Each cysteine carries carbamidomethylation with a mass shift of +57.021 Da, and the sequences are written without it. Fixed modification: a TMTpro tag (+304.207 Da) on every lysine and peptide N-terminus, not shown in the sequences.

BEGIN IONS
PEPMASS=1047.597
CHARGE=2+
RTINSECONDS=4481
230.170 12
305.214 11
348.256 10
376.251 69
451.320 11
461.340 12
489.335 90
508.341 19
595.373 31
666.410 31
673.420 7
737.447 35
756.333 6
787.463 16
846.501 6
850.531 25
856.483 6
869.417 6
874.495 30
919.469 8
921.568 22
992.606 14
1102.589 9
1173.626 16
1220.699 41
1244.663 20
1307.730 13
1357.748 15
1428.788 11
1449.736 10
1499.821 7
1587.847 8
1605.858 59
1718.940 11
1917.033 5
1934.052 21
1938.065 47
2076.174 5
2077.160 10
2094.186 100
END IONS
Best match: ALPSNSPMAALAASGK [0.99]
Modifications: only the fixed ones
Monoisotopic mass: 2093.1800 Da
Bonds covered: 13 of 15
Precursor neutral mass: 2093.179 Da
Order taken from the database: P3-S4, P7-M8
Peak assignments:
- y1 +K, 451.320
- y2 +G, 508.341
- y3 +S, 595.373
- y4 +A, 666.410
- y5 +A, 737.447
- y6 +L, 850.531
- y7 +A, 921.568
- y8 +A, 992.606
- y10 +PM, 1220.699
- y11 +S, 1307.730
- y14 +PSN, 1605.858
- y15 +L, 1718.940
- b1 +A, 376.251
- b2 +L, 489.335
- b4 +PS, 673.420
- b5 +N, 787.463
- b6 +S, 874.495
- b8 +PM, 1102.589
- b9 +A, 1173.626
- b10 +A, 1244.663
- b11 +L, 1357.748
- b12 +A, 1428.788
- b13 +A, 1499.821
- y14-H2O, 1587.847
- b6-H2O, 856.483
- a1, 348.256
- a2, 461.340
- a6, 846.501
- precursor, 2094.186
- cleaved tag, 305.214

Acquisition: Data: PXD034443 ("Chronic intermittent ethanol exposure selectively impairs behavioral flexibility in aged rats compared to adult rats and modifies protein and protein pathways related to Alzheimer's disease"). Organism of origin: Rattus norvegicus. Experimental condition: material: hippocampus; time: young adult (8 weeks old at start); tmt mix: ethanol gavage and water gavage rats; fraction: 15. Digestion protease: trypsin. The peptides were measured on Q Exactive HF.